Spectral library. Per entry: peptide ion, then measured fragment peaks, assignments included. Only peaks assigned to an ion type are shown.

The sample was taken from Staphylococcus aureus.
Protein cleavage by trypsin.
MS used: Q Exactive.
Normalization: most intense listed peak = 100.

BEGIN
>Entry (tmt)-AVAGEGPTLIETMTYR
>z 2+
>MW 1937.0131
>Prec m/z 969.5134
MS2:
230.170 100 = intact tag
301.207 86 = b1
400.275 58 = b2
657.376 37 = b5
273.212 35 = a1
175.119 33 = y1
471.312 32 = b3
714.399 21 = b6
671.318 21 = y5
372.280 21 = a2
1281.651 20 = y11
629.382 17 = a5
1538.752 17 = y14
528.334 16 = b4
1007.572 16 = b9-18
912.498 16 = b8
1025.584 13 = b9
1467.713 13 = y13
894.488 12 = b8-18
800.358 11 = y6
136.076 10 = imm. Y
1224.624 8 = y10
321.155 8 = y2-17
END
Certainty: 99%

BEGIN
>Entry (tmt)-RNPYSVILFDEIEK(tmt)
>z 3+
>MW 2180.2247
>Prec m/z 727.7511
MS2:
1059.615 100 = b7
946.531 90 = b6
918.536 60 = a6
505.318 57 = y2
1172.699 54 = b8
1434.794 54 = b10
862.471 44 = y5
847.462 41 = b5
1009.540 40 = y6
1031.620 40 = a7
376.276 39 = y1
618.402 32 = y3
747.445 31 = y4
230.170 27 = intact tag
120.081 23 = imm. F
1563.836 21 = b11
1122.625 19 = y7
1144.704 16 = a8
819.468 10 = a5
729.434 10 = y4-18
829.452 9 = b5-18
732.435 9 = a4
1319.768 9 = b9
500.315 8 = b2
760.430 7 = b4
263.103 7 = int(FD)
929.504 7 = b6-17
487.308 7 = y2-18
392.145 6 = int(FDE)
928.520 6 = b6-18
1535.844 6 = a11
1291.775 5 = a9
245.077 5 = int(DE)
END
Certainty: 99%